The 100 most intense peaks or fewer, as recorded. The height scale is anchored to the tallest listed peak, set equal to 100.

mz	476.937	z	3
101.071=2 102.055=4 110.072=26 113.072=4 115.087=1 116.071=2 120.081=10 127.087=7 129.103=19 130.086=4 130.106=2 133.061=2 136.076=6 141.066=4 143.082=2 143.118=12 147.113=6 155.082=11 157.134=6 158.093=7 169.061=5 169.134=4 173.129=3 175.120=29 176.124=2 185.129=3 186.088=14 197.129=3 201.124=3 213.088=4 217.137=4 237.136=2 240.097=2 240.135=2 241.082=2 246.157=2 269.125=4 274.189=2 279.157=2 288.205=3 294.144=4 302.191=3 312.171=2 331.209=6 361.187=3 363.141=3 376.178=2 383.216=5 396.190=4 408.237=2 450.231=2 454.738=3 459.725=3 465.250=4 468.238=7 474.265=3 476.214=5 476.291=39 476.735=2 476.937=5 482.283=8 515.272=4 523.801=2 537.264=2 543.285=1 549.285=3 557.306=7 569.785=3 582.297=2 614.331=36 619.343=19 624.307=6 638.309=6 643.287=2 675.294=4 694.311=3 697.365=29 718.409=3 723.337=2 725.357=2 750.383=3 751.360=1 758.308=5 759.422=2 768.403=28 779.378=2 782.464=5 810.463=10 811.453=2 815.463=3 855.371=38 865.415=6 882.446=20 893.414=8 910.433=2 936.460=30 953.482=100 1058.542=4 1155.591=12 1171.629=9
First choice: NRPFVPVHVAHR (prob. 0.99)
Theoretical neutral mass: 1427.7898 Da; Intensity explained: 19%; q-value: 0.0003; Observed mass: 1427.789 Da
Marked peaks: y1 at 175.120; y3 at 383.216; y4 at 482.283; y5 at 619.343; y6 at 718.409; y7 at 815.463; y7++ at 408.237; b4 at 515.272; b7 at 810.463; b8++ at 474.265; b9++ at 523.801; y1-NH3 at 158.093; a7 at 782.464; p+++ at 476.937; imm(H) at 110.072; imm(F) at 120.081; y1 isotope at 176.124

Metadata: Biological source: Enterobacter cloacae. Sample conditions: strain: ATCC 23355; material: cell lysate; extract: streptavidin enrichment of click-labelled proteins. Protease used: trypsin. Data were collected on Q Exactive Plus. These are deconvoluted peaks, so an ion of higher charge, the precursor included, can appear at its 1+ m/z.